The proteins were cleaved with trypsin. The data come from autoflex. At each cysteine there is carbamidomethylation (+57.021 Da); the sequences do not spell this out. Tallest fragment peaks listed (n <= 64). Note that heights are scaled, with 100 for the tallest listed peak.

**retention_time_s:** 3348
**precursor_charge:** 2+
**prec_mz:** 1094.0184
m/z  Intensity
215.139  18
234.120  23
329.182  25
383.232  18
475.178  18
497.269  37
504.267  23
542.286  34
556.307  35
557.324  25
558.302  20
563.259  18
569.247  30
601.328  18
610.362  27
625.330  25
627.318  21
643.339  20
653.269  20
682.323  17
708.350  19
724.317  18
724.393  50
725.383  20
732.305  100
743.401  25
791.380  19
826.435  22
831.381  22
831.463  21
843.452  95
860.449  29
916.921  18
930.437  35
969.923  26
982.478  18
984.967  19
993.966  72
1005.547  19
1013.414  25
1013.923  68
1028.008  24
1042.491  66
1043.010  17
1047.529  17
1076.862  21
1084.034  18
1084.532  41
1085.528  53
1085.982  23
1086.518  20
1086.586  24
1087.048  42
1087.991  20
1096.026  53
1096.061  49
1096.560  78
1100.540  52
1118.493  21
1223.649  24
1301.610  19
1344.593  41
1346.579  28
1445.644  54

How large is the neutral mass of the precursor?
2186.022 Da; that is (m/z − 1.00728) times 2.

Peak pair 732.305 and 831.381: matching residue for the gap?
Gap of 99.076 observed, consistent with residue mass 99.068 for valine (V).

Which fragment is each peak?
569.25 = y4; 732.31 = y5; 831.38 = y6; 1118.49 = y9; 1344.59 = y11; 1445.64 = y12; 993.97 = y17++; 329.18 = b3; 556.31 = b5; 643.34 = b6; 843.45 = b8; 984.97 = y17-H2O++; 625.33 = b6-H2O; 724.39 = b7-H2O; 725.38 = b7-NH3; 826.44 = b8-NH3

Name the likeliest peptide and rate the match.
SLQLNSVTPEDTAVYYCAR
Reliability: firm
Other candidates: n/a

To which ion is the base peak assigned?
What appears at m/z 732.305 is y5, namely the last 5 residues (YYCAR), charge 1+.

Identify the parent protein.
Immunoglobulin heavy variable 6-1 (IGHV6-1, A0A0B4J1U7), residues 103 to 121.